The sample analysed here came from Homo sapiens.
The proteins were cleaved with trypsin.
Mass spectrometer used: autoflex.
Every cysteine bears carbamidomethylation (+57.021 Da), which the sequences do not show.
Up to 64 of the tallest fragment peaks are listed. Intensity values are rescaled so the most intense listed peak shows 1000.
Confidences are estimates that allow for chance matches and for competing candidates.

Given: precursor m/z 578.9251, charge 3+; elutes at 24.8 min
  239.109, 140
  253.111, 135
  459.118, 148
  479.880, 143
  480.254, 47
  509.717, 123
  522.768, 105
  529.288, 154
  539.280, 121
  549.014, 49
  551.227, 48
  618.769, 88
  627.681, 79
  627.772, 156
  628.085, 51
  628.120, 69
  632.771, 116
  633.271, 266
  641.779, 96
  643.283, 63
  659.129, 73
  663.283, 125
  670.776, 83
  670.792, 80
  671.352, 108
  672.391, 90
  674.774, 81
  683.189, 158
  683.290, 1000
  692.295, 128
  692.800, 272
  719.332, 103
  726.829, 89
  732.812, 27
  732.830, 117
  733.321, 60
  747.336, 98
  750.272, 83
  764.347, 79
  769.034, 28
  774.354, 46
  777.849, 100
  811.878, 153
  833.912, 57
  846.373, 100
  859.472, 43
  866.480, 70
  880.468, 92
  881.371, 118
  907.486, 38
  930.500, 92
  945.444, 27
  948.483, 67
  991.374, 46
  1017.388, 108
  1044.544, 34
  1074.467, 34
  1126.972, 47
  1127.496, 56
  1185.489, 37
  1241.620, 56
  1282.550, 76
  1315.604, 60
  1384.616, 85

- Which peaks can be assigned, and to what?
  m/z 239.109: b2
m/z 480.254: b4
m/z 509.717: b9^2+
m/z 551.227: b10-18^2+
m/z 632.771: b11-18^2+
m/z 633.271: b11-17^2+
m/z 641.779: b11^2+
m/z 683.290: b12-18^2+
m/z 692.295: b12^2+
m/z 732.830: b13-18^2+
m/z 733.321: b13-17^2+
m/z 774.354: y7
m/z 846.373: b7
m/z 1282.550: b11

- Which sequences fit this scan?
  THIQDNHDGTYTVAY
Reliability: almost certain

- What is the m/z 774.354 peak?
  Ion y7 is the peak at m/z 774.354: the last 7 residues (GTYTVAY), charge 1+.

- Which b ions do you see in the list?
  b2, b4, b7, b9, b11 and b12.